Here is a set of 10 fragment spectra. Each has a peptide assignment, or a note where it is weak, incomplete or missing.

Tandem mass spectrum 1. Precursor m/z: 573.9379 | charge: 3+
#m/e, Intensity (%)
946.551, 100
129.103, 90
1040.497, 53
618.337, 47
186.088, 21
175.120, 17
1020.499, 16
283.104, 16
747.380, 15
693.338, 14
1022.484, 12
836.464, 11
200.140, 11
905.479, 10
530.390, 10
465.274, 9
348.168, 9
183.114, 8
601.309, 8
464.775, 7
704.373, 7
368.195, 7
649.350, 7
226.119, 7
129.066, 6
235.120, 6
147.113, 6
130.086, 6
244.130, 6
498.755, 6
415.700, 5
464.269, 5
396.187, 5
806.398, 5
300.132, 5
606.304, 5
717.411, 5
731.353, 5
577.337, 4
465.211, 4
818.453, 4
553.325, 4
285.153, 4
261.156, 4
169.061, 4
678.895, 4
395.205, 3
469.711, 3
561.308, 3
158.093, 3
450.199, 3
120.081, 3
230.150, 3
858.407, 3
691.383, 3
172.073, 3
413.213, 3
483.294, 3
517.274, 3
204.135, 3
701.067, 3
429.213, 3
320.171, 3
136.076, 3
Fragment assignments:
- y1 +R, 175.120
- y4 +SQK(+43.01), 561.308
- y5 +G, 618.337
- y6 +E, 747.380
- b2 +QG, 186.088
- b3 +N, 300.132
- b4 +L, 413.213
- y5-NH3, 601.309
- y7-NH3, 858.407
- y7-H2O++, 429.213
- b2-NH3, 169.061
- b3-NH3, 283.104
- b4-H2O, 395.205
- b4-NH3, 396.187
- a2, 158.093
Candidates, best first:
1. QGNLSSSGNQEGSQK(+43.01)R - 40%

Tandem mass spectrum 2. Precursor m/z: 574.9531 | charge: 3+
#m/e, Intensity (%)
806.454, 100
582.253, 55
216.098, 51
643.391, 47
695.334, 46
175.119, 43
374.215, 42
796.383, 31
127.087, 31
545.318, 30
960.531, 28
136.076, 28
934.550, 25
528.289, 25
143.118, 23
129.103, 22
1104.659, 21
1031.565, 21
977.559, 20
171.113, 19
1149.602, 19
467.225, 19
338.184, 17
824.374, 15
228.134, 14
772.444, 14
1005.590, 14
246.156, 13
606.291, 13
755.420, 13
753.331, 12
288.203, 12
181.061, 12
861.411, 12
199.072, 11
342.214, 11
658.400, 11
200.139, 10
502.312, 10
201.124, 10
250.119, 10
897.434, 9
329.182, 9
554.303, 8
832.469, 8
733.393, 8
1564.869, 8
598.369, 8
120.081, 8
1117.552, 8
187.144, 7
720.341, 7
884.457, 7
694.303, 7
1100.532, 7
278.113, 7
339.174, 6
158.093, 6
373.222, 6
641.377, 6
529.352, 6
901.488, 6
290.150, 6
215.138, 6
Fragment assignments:
- y1 +R, 175.119
- y2 +A, 246.156
- y3 +Q, 374.215
- y4 +K(+43.01), 545.318
- y5 +L, 658.400
- y6 +N, 772.444
- y7 +E, 901.488
- y9 +SE, 1117.552
- b2 +SQ, 216.098
- b3 +L, 329.182
- b5 +NY, 606.291
- y1-NH3, 158.093
- y4-NH3, 528.289
- y5-NH3, 641.377
- y6-NH3, 755.420
- y7-NH3, 884.457
- y9-NH3, 1100.532
- b2-NH3, 199.072
- immonium Y, 136.076
Candidates, best first:
1. SQLNYSEENLK(+43.01)QAR - 90%
Mods: carbamylation on K11
Calculated mass: 1721.8333 Da
Bond coverage: 10 of 13
Residues whose order the peaks leave open: S1-Q2, N4-Y5, S6-E7

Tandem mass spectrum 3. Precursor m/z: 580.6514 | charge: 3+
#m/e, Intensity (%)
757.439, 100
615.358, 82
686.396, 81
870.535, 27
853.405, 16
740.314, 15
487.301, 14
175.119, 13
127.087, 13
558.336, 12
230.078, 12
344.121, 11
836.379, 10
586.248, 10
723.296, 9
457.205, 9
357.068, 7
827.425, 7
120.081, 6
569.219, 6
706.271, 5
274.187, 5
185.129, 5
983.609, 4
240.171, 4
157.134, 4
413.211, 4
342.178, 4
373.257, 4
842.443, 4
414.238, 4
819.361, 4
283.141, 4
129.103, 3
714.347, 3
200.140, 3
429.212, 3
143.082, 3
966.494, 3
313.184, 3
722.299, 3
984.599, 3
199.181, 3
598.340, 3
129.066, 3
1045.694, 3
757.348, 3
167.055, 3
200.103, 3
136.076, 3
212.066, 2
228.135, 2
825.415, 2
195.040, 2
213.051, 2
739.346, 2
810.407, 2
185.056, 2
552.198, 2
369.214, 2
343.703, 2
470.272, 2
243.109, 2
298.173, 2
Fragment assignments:
- y1 +R, 175.119
- y2 +V, 274.187
- y3 +V, 373.257
- y4 +N, 487.301
- y5 +A, 558.336
- y6 +G, 615.358
- y7 +A, 686.396
- y7++, 343.703
- y8 +A, 757.439
- y10 +II, 983.609
- b2 +DN, 230.078
- b3 +N, 344.121
- b4 +L, 457.205
- b5 +E, 586.248
- b6 +K(+43.01), 757.348
- y4-NH3, 470.272
- b2-H2O, 212.066
- b2-NH3, 213.051
- b5-NH3, 569.219
- b7-NH3, 853.405
- b8-NH3, 966.494
- a4, 429.212
- int(AG), 129.066
- int(AA), 143.082
- int(IA-CO), 157.134
- int(IA), 185.129
- int(AAG), 200.103
- int(NL-CO), 200.140
- int(NL), 228.135
- int(GAN), 243.109
- int(NNL), 342.178
- int(LEK(+43.01)), 414.238
Candidates, best first:
1. DNNLEK(+43.01)IIAAGANVVR - 90%
Mods: carbamylation on K6
Calculated mass: 1738.9326 Da
Bond coverage: 13 of 15
Residues whose order the peaks leave open: D1-N2

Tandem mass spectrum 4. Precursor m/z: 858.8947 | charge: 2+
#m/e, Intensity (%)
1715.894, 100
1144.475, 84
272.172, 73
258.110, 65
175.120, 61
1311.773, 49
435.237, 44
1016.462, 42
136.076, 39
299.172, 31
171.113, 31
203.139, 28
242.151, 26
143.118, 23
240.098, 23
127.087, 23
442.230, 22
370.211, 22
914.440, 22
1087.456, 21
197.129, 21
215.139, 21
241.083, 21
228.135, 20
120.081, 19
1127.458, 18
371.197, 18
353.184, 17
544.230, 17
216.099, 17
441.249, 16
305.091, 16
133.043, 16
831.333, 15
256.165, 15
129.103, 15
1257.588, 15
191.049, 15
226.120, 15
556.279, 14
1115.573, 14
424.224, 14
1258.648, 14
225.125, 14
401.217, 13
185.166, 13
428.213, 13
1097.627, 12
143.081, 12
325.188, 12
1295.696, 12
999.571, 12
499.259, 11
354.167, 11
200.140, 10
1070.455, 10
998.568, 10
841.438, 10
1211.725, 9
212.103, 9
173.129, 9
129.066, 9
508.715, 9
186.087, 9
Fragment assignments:
- y2 +LA, 203.139
- b2 +AA, 143.081
- b3 +L, 256.165
- b4 +N, 370.211
- b5 +A, 441.249
- b6 +D, 556.279
- b8 +C(+57.02)D, 831.333
- b11 +GQA, 1087.456
- b12 +G, 1144.475
- y4-H2O, 442.230
- b4-NH3, 353.184
- b5-NH3, 424.224
- b12-NH3, 1127.458
- int(AGL), 242.151
- int(ALN), 299.172
- int(LQE), 371.197
- int(GLQE), 428.213
- immonium C(cam), 133.043
Candidates, best first:
1. AALNADC(+57.02)DGQAGLQELA - 99%
Mods: carbamidomethylation on C7
Calculated mass: 1715.7785 Da
Bond coverage: 9 of 16
Protein match: 1,4-dihydroxy-2-naphthoyl-CoA synthase (menB, A0A7H8UEQ3)
Protein positions: 234-250
Cleavage: one end was not made by the enzyme
Residues whose order the peaks leave open: C7-D8, G9-A11, L13-E15, L16-A17

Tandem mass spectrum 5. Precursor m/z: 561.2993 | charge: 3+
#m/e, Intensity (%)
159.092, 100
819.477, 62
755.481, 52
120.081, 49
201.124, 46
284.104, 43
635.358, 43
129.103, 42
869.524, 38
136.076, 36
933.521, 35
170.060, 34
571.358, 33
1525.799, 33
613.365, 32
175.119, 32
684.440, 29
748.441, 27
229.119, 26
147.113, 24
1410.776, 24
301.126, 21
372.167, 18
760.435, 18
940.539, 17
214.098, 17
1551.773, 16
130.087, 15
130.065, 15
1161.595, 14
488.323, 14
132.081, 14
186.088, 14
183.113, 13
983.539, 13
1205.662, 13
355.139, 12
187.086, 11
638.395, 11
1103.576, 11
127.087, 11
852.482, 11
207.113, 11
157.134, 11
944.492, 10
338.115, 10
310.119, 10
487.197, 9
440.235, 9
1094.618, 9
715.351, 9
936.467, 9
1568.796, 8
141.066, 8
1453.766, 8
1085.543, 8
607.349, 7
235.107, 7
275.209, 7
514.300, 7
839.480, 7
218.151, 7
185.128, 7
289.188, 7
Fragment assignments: no assignments
Candidates, best first: unassigned

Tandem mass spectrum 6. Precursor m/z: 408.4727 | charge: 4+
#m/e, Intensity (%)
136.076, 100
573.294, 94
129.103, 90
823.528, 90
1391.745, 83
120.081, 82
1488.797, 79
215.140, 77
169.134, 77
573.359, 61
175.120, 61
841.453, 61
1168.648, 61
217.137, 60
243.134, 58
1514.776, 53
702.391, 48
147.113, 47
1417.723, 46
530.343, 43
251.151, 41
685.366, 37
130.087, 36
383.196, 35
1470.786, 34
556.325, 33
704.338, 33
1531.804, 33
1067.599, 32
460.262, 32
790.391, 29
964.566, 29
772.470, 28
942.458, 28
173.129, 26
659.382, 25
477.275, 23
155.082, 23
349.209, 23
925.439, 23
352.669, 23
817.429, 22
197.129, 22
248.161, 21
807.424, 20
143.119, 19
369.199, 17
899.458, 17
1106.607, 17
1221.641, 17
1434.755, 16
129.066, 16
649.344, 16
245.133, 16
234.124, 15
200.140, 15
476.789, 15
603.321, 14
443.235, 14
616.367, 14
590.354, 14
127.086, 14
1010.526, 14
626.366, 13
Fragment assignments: no assignments
Candidates, best first: unassigned

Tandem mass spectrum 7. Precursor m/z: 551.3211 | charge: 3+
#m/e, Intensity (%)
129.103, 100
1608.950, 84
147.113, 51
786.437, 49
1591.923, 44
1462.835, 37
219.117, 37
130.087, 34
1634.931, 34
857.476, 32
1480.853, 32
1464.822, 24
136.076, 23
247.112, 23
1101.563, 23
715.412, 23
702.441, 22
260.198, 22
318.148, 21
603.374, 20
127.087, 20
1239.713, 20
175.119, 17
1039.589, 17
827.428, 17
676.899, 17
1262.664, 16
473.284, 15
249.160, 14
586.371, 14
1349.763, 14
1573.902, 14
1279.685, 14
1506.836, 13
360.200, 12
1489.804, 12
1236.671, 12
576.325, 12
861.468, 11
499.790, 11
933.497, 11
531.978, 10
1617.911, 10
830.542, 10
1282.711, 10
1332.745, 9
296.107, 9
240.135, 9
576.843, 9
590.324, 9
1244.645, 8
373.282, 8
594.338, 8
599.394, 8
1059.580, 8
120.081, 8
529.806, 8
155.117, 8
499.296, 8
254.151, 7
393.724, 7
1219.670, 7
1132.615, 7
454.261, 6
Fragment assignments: no assignments
Candidates, best first: no confident match

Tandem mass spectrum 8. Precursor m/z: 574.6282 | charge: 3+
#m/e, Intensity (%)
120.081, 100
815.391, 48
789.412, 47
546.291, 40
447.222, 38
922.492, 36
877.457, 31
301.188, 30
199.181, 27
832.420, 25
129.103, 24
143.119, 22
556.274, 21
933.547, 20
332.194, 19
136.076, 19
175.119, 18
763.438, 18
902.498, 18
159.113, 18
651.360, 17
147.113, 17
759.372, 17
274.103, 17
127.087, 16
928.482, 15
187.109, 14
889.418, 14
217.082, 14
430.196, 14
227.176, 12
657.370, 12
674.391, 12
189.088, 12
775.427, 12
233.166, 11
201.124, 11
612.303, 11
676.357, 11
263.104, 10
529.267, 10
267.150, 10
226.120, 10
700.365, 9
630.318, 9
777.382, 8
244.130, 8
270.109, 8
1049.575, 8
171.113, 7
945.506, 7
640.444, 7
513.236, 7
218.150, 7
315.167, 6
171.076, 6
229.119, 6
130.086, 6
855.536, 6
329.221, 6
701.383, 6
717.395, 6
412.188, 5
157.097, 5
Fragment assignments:
- y1 +K, 147.113
- y2 +A, 218.150
- y3 +N, 332.194
- y4 +D, 447.222
- y5 +V, 546.291
- y6 +K(+43.01), 717.395
- y7 +D, 832.420
- y8 +I, 945.506
- b2 +VS, 187.109
- b3 +G, 244.130
- b6 +LGD, 529.267
- b7 +T, 630.318
- b8 +F, 777.382
- y1-H2O, 129.103
- y1-NH3, 130.086
- y2-NH3, 201.124
- y3-NH3, 315.167
- y4-NH3, 430.196
- y6-NH3, 700.365
- y7-NH3, 815.391
- y8-NH3, 928.482
- b3-H2O, 226.120
- b7-H2O, 612.303
- b8-H2O, 759.372
- a2, 159.113
- int(GL-CO), 143.119
- int(GL), 171.113
- int(DT-CO), 189.088
- int(DT), 217.082
- int(ID), 229.119
- int(GDT), 274.103
- immonium F, 120.081
Candidates, best first:
1. VSGLGDTFIDK(+43.01)VDNAK - 90%
Mods: carbamylation on K11
Calculated mass: 1720.8632 Da
Bond coverage: 12 of 15
Residues whose order the peaks leave open: V1-S2, L4-D6

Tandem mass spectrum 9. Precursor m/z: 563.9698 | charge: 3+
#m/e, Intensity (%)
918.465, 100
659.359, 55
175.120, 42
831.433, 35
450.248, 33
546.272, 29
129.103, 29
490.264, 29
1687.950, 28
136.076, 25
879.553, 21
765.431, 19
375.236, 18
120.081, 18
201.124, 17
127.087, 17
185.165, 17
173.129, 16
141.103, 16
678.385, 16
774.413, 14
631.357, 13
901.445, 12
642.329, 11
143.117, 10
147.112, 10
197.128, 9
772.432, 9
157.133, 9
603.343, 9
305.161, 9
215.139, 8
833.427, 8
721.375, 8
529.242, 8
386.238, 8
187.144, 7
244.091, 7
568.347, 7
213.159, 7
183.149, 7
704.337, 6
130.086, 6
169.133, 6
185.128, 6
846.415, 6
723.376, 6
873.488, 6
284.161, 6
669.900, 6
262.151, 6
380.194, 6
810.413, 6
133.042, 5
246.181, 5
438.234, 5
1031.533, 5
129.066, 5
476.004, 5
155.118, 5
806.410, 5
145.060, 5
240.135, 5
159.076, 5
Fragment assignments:
- y1 +R, 175.120
- y2 +S, 262.151
- y3 +L, 375.236
- y4 +D, 490.264
- y5 +I, 603.343
- y7 +GN, 774.413
- y8 +G, 831.433
- y9 +S, 918.465
- y10 +I, 1031.533
- b3 +(+57.02)-KTV, 386.238
- b4 +C(+57.02), 546.272
- b5 +I, 659.359
- b6 +I, 772.432
- y9-NH3, 901.445
- b4-NH3, 529.242
- b5-NH3, 642.329
- a5, 631.357
- int(SG), 145.060
- int(TV-CO), 173.129
- int(TV), 201.124
- immonium C(cam), 133.042
Candidates, best first:
1. (+57.02)-KTVC(+57.02)IISGGNIDLSR - 55%
2. K(+57.02)TVC(+57.02)IISGGNIDLSR - 5%

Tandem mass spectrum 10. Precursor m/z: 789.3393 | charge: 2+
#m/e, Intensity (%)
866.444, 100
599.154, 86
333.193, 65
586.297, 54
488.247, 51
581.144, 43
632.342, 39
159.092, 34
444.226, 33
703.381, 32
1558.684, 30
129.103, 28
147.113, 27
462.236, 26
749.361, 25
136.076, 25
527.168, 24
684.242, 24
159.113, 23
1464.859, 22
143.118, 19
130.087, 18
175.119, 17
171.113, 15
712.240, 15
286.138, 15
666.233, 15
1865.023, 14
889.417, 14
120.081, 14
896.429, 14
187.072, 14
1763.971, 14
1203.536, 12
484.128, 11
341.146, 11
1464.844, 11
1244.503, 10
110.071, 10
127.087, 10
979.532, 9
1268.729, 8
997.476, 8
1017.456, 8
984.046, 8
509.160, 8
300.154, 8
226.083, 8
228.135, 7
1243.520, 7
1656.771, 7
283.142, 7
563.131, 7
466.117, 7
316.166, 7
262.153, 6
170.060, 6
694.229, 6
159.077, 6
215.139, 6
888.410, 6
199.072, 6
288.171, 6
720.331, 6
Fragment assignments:
- y1 +K, 147.113
- y2 +W, 333.193
- y3 +E, 462.236
- y5 +GI, 632.342
- y6 +A, 703.381
- y7 +Y, 866.444
- y8 +I, 979.532
- b4, 484.128
- b5 +D, 599.154
- b6 +I, 712.240
- y1-H2O, 129.103
- y1-NH3, 130.087
- y2-NH3, 316.166
- y3-H2O, 444.226
- b2-H2O, 226.083
- b4-H2O, 466.117
- b5-H2O, 581.144
- b6-H2O, 694.229
- a6, 684.242
- int(GI-CO), 143.118
- int(GI), 171.113
- int(GIE), 300.154
- immonium Y, 136.076
- immonium W, 159.092
Candidates, best first:
1. ENSEDIYAGIEWK, carrying an aluminium ion in place of three protons (+23.958 Da) at an undetermined site - 90%

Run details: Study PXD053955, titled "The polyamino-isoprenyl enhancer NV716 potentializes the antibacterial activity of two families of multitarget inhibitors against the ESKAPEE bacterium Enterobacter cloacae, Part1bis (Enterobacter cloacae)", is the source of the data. The material is from Enterobacter cloacae. Proteolytic enzyme: trypsin. Data were collected on Q Exactive Plus. Note that fragments of known charge are reported as if singly charged.